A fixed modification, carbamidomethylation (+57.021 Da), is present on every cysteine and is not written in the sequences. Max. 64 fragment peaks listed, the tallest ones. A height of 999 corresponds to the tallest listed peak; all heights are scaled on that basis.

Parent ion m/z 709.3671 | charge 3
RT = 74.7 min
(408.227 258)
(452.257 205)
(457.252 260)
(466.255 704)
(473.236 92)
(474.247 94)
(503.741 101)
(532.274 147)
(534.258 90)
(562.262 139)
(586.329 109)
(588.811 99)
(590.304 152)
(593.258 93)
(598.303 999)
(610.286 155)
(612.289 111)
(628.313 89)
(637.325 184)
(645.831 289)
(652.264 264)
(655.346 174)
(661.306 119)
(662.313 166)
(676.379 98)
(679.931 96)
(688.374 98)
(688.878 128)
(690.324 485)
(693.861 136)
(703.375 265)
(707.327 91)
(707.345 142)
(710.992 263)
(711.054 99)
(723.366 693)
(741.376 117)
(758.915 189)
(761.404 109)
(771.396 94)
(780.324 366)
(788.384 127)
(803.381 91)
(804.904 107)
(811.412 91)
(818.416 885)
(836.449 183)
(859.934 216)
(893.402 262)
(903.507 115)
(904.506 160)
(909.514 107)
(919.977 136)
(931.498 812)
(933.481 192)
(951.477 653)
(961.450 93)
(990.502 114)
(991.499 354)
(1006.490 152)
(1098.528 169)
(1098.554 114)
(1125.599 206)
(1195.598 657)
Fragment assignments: 408.227 -> y3, 610.286 -> y5, 723.366 -> y6, 836.449 -> y7, 951.477 -> y8, 1098.554 -> y9, 1195.598 -> y10, 598.303 -> y10^2, 562.262 -> b4, 690.324 -> b5, 818.416 -> b6, 931.498 -> b7, 466.255 -> b7^2, 645.831 -> b10^2, 758.915 -> b12^2, 859.934 -> b14^2, 933.481 -> b15^2, 990.502 -> b16^2, 593.258 -> y5-NH3, 457.252 -> b7-H2O^2, 637.325 -> b10-NH3^2, 693.861 -> b11-NH3^2, 903.507 -> a7, 703.375 -> prec-H2O^3
ID: FREEQKLPFDLLSDFNK, high, 99%
Mods: none
Mass error: -2.3 ppm

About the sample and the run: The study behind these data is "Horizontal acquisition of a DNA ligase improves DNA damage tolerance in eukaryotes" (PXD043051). The material is from Adineta vaga. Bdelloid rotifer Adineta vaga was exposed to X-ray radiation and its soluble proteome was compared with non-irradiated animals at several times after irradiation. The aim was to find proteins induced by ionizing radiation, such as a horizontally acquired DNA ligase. The sample: material: whole animal soluble protein extract. enzyme=trypsin. The mass spectrometer was timsTOF Pro.